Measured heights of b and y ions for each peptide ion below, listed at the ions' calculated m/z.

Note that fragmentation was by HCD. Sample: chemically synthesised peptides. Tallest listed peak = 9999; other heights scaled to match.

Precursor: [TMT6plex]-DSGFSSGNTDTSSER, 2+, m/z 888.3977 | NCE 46
peak_mz:175.12, h:9999, assignment:y1
peak_mz:304.16, h:1200, assignment:y2
peak_mz:345.20, h:7299, assignment:b1
peak_mz:391.19, h:1000, assignment:y3
peak_mz:432.23, h:3100, assignment:b2
peak_mz:478.23, h:1300, assignment:y4
peak_mz:489.25, h:5600, assignment:b3
peak_mz:579.27, h:8300, assignment:y5
peak_mz:636.32, h:4399, assignment:b4
peak_mz:694.30, h:700, assignment:y6
peak_mz:723.35, h:2700, assignment:b5
peak_mz:795.35, h:400, assignment:y7
peak_mz:810.38, h:1300, assignment:b6
peak_mz:867.40, h:1600, assignment:b7
peak_mz:909.39, h:200, assignment:y8
peak_mz:966.41, h:300, assignment:y9
peak_mz:981.45, h:1200, assignment:b8
peak_mz:1053.44, h:400, assignment:y10
peak_mz:1082.50, h:100, assignment:b9
peak_mz:1140.48, h:300, assignment:y11
peak_mz:1197.52, h:500, assignment:b10
peak_mz:1344.57, h:200, assignment:y13
peak_mz:1431.60, h:500, assignment:y14

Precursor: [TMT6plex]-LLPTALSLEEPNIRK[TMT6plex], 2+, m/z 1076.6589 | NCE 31
peak_mz:343.25, h:5497, assignment:b1
peak_mz:376.28, h:1700, assignment:y1
peak_mz:456.34, h:9999, assignment:b2
peak_mz:654.44, h:700, assignment:b4
peak_mz:725.48, h:1000, assignment:b5
peak_mz:838.56, h:1000, assignment:b6
peak_mz:848.99, h:2700, assignment:y13^2
peak_mz:856.56, h:3000, assignment:y5
peak_mz:889.02, h:700, assignment:b14^2
peak_mz:905.54, h:1800, assignment:y14^2
peak_mz:925.59, h:700, assignment:b7
peak_mz:985.60, h:1800, assignment:y6
peak_mz:1038.68, h:500, assignment:b8
peak_mz:1114.64, h:800, assignment:y7
peak_mz:1167.72, h:1000, assignment:b9
peak_mz:1227.73, h:600, assignment:y8
peak_mz:1296.76, h:1500, assignment:b10
peak_mz:1314.76, h:1700, assignment:y9
peak_mz:1427.84, h:800, assignment:y10
peak_mz:1696.98, h:5200, assignment:y13
peak_mz:1810.06, h:400, assignment:y14

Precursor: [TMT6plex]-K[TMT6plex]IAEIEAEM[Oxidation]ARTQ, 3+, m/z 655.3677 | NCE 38
peak_mz:147.08, h:1200, assignment:y1
peak_mz:248.12, h:1300, assignment:y2
peak_mz:294.22, h:3000, assignment:b1^2
peak_mz:350.76, h:3100, assignment:b2^2
peak_mz:386.28, h:3501, assignment:b3^2
peak_mz:404.23, h:400, assignment:y3
peak_mz:450.80, h:9999, assignment:b4^2
peak_mz:475.26, h:1300, assignment:y4
peak_mz:507.34, h:3100, assignment:b5^2
peak_mz:571.86, h:7201, assignment:b6^2
peak_mz:587.43, h:700, assignment:b1
peak_mz:607.38, h:4099, assignment:b7^2
peak_mz:622.30, h:400, assignment:y5
peak_mz:671.90, h:4099, assignment:b8^2
peak_mz:700.51, h:300, assignment:b2
peak_mz:745.42, h:500, assignment:b9^2
peak_mz:751.34, h:300, assignment:y6
peak_mz:771.55, h:300, assignment:b3
peak_mz:780.94, h:200, assignment:b10^2
peak_mz:822.38, h:600, assignment:y7
peak_mz:900.59, h:900, assignment:b4
peak_mz:951.42, h:500, assignment:y8
peak_mz:1013.68, h:300, assignment:b5
peak_mz:1064.50, h:200, assignment:y9
peak_mz:1142.72, h:200, assignment:b6
peak_mz:1193.55, h:200, assignment:y10

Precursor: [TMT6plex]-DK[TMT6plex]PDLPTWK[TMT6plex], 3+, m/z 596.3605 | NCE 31
peak_mz:345.20, h:500, assignment:b1
peak_mz:351.73, h:600, assignment:b2^2
peak_mz:376.28, h:600, assignment:y1
peak_mz:380.73, h:400, assignment:y4^2
peak_mz:457.77, h:9999, assignment:b4^2
peak_mz:514.31, h:1700, assignment:b5^2
peak_mz:562.36, h:800, assignment:y2
peak_mz:562.84, h:300, assignment:b6^2
peak_mz:613.36, h:400, assignment:b7^2
peak_mz:663.40, h:600, assignment:y3
peak_mz:702.46, h:100, assignment:b2
peak_mz:706.40, h:100, assignment:b8^2
peak_mz:721.94, h:800, assignment:y8^2
peak_mz:760.46, h:1800, assignment:y4
peak_mz:873.54, h:3000, assignment:y5
peak_mz:914.53, h:500, assignment:b4
peak_mz:1027.62, h:300, assignment:b5
peak_mz:1085.62, h:400, assignment:y7

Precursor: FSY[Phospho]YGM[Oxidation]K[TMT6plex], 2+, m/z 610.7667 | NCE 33
peak_mz:235.11, h:2199, assignment:b2
peak_mz:372.20, h:1300, assignment:y4^2
peak_mz:376.28, h:4599, assignment:y1
peak_mz:478.14, h:4699, assignment:b3
peak_mz:493.72, h:300, assignment:y5^2
peak_mz:523.31, h:1999, assignment:y2
peak_mz:537.23, h:1400, assignment:y6^2
peak_mz:580.33, h:9999, assignment:y3
peak_mz:641.20, h:500, assignment:b4
peak_mz:743.40, h:5097, assignment:y4
peak_mz:986.43, h:1200, assignment:y5
peak_mz:1073.46, h:400, assignment:y6

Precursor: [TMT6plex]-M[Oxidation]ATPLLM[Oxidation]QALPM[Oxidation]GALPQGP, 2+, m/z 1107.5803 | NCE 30
peak_mz:116.07, h:200, assignment:y1
peak_mz:173.09, h:300, assignment:y2
peak_mz:301.15, h:700, assignment:y3
peak_mz:377.21, h:200, assignment:b1
peak_mz:398.20, h:9999, assignment:y4
peak_mz:448.24, h:200, assignment:b2
peak_mz:511.29, h:1100, assignment:y5
peak_mz:549.29, h:1300, assignment:b3
peak_mz:759.43, h:600, assignment:b5
peak_mz:872.51, h:1000, assignment:b6
peak_mz:883.43, h:2099, assignment:y9
peak_mz:1019.55, h:600, assignment:b7
peak_mz:1147.61, h:600, assignment:b8
peak_mz:1218.64, h:1800, assignment:b9
peak_mz:1331.73, h:4599, assignment:b10
peak_mz:1703.87, h:300, assignment:b14
peak_mz:1816.96, h:400, assignment:b15

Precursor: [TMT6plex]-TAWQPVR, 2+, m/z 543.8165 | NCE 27
peak_mz:175.12, h:9999, assignment:y1
peak_mz:274.19, h:500, assignment:y2
peak_mz:331.22, h:2199, assignment:b1
peak_mz:371.24, h:1600, assignment:y3
peak_mz:402.26, h:1899, assignment:b2
peak_mz:499.30, h:800, assignment:y4
peak_mz:588.33, h:2199, assignment:b3
peak_mz:685.38, h:1700, assignment:y5
peak_mz:716.39, h:7299, assignment:b4
peak_mz:756.42, h:1899, assignment:y6
peak_mz:912.51, h:4599, assignment:b6

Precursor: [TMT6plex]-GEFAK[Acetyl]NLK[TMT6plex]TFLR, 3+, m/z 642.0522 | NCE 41
peak_mz:175.12, h:9999, assignment:y1
peak_mz:287.19, h:1400, assignment:b1
peak_mz:288.20, h:1100, assignment:y2
peak_mz:402.73, h:900, assignment:b5^2
peak_mz:416.23, h:4399, assignment:b2
peak_mz:435.27, h:1200, assignment:y3
peak_mz:447.29, h:300, assignment:y5^2
peak_mz:459.75, h:200, assignment:b6^2
peak_mz:503.83, h:600, assignment:y6^2
peak_mz:516.29, h:400, assignment:b7^2
peak_mz:536.32, h:1899, assignment:y4
peak_mz:560.86, h:400, assignment:y7^2
peak_mz:563.30, h:3401, assignment:b3
peak_mz:634.34, h:3401, assignment:b4
peak_mz:645.91, h:500, assignment:y8^2
peak_mz:681.43, h:1300, assignment:y9^2
peak_mz:694.92, h:1999, assignment:b8^2
peak_mz:745.44, h:1200, assignment:b9^2
peak_mz:754.96, h:1300, assignment:y10^2
peak_mz:804.45, h:1999, assignment:b5
peak_mz:818.98, h:900, assignment:b10^2
peak_mz:819.48, h:1100, assignment:y11^2
peak_mz:875.52, h:1899, assignment:b11^2
peak_mz:893.58, h:500, assignment:y5
peak_mz:918.49, h:1999, assignment:b6
peak_mz:1006.66, h:400, assignment:y6
peak_mz:1031.57, h:900, assignment:b7
peak_mz:1120.70, h:900, assignment:y7
peak_mz:1290.81, h:500, assignment:y8
peak_mz:1361.85, h:300, assignment:y9

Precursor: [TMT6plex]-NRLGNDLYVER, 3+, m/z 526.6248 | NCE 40
peak_mz:175.12, h:7499, assignment:y1
peak_mz:250.66, h:900, assignment:b2^2
peak_mz:304.16, h:800, assignment:y2
peak_mz:335.71, h:100, assignment:b4^2
peak_mz:344.21, h:600, assignment:b1
peak_mz:392.73, h:600, assignment:b5^2
peak_mz:403.23, h:1700, assignment:y3
peak_mz:450.25, h:9999, assignment:b6^2
peak_mz:506.79, h:2900, assignment:b7^2
peak_mz:566.29, h:3100, assignment:y4
peak_mz:588.32, h:3000, assignment:b8^2
peak_mz:617.83, h:100, assignment:y10^2
peak_mz:637.86, h:600, assignment:b9^2
peak_mz:679.38, h:2900, assignment:y5
peak_mz:702.38, h:800, assignment:b10^2
peak_mz:784.46, h:100, assignment:b5
peak_mz:794.40, h:600, assignment:y6
peak_mz:899.49, h:1000, assignment:b6
peak_mz:908.45, h:300, assignment:y7
peak_mz:965.47, h:800, assignment:y8
peak_mz:1012.57, h:600, assignment:b7
peak_mz:1078.55, h:500, assignment:y9
peak_mz:1175.64, h:400, assignment:b8

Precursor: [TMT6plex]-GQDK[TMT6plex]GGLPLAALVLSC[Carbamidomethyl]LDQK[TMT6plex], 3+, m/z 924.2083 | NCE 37
peak_mz:287.19, h:100, assignment:b1
peak_mz:376.28, h:1500, assignment:y1
peak_mz:415.25, h:100, assignment:b2
peak_mz:444.27, h:100, assignment:b4^2
peak_mz:472.78, h:100, assignment:b5^2
peak_mz:501.29, h:1200, assignment:b6^2
peak_mz:504.33, h:3501, assignment:y2
peak_mz:530.28, h:1100, assignment:b3
peak_mz:557.83, h:4199, assignment:b7^2
peak_mz:606.36, h:1100, assignment:b8^2
peak_mz:619.36, h:1700, assignment:y3
peak_mz:662.90, h:3798, assignment:b9^2
peak_mz:698.42, h:6401, assignment:b10^2
peak_mz:732.45, h:1100, assignment:y4
peak_mz:733.94, h:9999, assignment:b11^2
peak_mz:790.48, h:4699, assignment:b12^2
peak_mz:840.02, h:1700, assignment:b13^2
peak_mz:887.54, h:100, assignment:b4
peak_mz:892.48, h:1000, assignment:y5
peak_mz:896.56, h:300, assignment:b14^2
peak_mz:979.51, h:2199, assignment:y6
peak_mz:1001.58, h:400, assignment:b6
peak_mz:1092.59, h:1600, assignment:y7
peak_mz:1114.66, h:900, assignment:b7
peak_mz:1191.66, h:800, assignment:y8
peak_mz:1304.74, h:300, assignment:y9
peak_mz:1375.78, h:200, assignment:y10
peak_mz:1395.84, h:100, assignment:b10
peak_mz:1446.82, h:200, assignment:y11
peak_mz:1466.87, h:200, assignment:b11

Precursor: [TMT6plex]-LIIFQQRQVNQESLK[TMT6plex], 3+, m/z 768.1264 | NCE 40
peak_mz:343.25, h:9999, assignment:b1
peak_mz:376.28, h:7406, assignment:y1
peak_mz:456.34, h:7406, assignment:b2
peak_mz:489.36, h:2221, assignment:y2
peak_mz:564.86, h:1111, assignment:b7^2
peak_mz:569.42, h:6420, assignment:b3
peak_mz:576.39, h:4443, assignment:y3
peak_mz:628.89, h:494, assignment:b8^2
peak_mz:665.89, h:370, assignment:y9^2
peak_mz:678.42, h:370, assignment:b9^2
peak_mz:705.43, h:2469, assignment:y4
peak_mz:716.49, h:3210, assignment:b4
peak_mz:729.91, h:494, assignment:y10^2
peak_mz:735.44, h:987, assignment:b10^2
peak_mz:793.94, h:370, assignment:y11^2
peak_mz:799.47, h:617, assignment:b11^2
peak_mz:833.49, h:1235, assignment:y5
peak_mz:844.55, h:2469, assignment:b5
peak_mz:863.99, h:1357, assignment:b12^2
peak_mz:867.48, h:1357, assignment:y12^2
peak_mz:907.51, h:1235, assignment:b13^2
peak_mz:924.02, h:2221, assignment:y13^2
peak_mz:947.54, h:2839, assignment:y6
peak_mz:964.05, h:247, assignment:b14^2
peak_mz:972.61, h:1235, assignment:b6
peak_mz:980.56, h:1975, assignment:y14^2
peak_mz:1046.60, h:1357, assignment:y7
peak_mz:1128.71, h:370, assignment:b7
peak_mz:1174.66, h:987, assignment:y8
peak_mz:1256.77, h:247, assignment:b8
peak_mz:1330.76, h:247, assignment:y9
peak_mz:1469.88, h:247, assignment:b10
peak_mz:1733.95, h:247, assignment:y12
peak_mz:1814.01, h:247, assignment:b13

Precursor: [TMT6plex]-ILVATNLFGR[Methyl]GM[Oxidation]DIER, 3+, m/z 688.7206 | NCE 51
peak_mz:175.12, h:9999, assignment:y1
peak_mz:304.16, h:1000, assignment:y2
peak_mz:343.25, h:7997, assignment:b1
peak_mz:417.25, h:4499, assignment:y3
peak_mz:456.34, h:8500, assignment:b2
peak_mz:532.27, h:1100, assignment:y4
peak_mz:555.41, h:5400, assignment:b3
peak_mz:626.44, h:3000, assignment:b4
peak_mz:669.34, h:100, assignment:y11^2
peak_mz:727.49, h:1000, assignment:b5
peak_mz:841.53, h:800, assignment:b6
peak_mz:954.62, h:200, assignment:b7
peak_mz:1158.71, h:100, assignment:b9

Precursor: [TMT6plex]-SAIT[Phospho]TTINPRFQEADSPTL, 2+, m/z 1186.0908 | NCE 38
peak_mz:233.15, h:1200, assignment:y2
peak_mz:317.20, h:5898, assignment:b1
peak_mz:330.20, h:3601, assignment:y3
peak_mz:388.24, h:9999, assignment:b2
peak_mz:417.23, h:700, assignment:y4
peak_mz:501.32, h:6098, assignment:b3
peak_mz:920.46, h:1999, assignment:b14^2
peak_mz:977.98, h:1000, assignment:b15^2
peak_mz:1260.62, h:1700, assignment:y11
peak_mz:1689.84, h:700, assignment:y15